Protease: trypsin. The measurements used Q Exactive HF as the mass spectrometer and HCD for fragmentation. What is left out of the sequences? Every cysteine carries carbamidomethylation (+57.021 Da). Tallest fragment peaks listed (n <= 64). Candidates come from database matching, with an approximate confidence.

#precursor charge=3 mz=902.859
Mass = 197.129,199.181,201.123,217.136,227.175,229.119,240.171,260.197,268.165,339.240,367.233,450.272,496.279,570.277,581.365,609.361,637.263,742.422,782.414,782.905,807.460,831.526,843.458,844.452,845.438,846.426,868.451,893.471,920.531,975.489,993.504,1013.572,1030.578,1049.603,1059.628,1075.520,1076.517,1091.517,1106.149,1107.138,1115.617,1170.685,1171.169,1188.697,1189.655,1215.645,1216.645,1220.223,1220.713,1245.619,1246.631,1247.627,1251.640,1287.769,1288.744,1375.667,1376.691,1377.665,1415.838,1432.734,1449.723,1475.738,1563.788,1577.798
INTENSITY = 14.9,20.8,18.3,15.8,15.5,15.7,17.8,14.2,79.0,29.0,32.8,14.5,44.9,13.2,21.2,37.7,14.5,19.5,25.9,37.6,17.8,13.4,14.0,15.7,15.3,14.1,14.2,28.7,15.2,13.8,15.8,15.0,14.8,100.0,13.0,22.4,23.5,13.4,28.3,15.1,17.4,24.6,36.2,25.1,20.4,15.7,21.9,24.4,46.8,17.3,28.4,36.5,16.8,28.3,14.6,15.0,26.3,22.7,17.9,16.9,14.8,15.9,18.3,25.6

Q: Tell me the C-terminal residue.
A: Lysine, K.

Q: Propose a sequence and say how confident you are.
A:
* PGIVELPTLEELKVEEVKVSSAVLK, 99%

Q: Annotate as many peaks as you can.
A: 240.171 (a3); 260.197 (y2); 268.165 (b3); 339.240 (a4); 367.233 (b4); 496.279 (b5); 570.277 (internal-PTLEE); 581.365 (a6); 609.361 (b6); 807.460 (b8); 831.526 (y8); 920.531 (b9); 1049.603 (b10); 1059.628 (y10); 1106.149 (y20(2+)); 1170.685 (y21(2+)); 1188.697 (y11); 1220.223 (y22(2+)); 1287.769 (y12); 1415.838 (y13)

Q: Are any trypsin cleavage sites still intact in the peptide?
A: Total missed: 2 (after K13 and K18).

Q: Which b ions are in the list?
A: b3, b4, b5, b6, b8, b9 and b10.

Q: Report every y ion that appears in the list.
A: y2, y8, y10, y11, y12, y13, y20, y21 and y22.

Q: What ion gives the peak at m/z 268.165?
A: The peak at m/z 268.165 belongs to b3, i.e. the first 3 residues (PGI), charge 1+.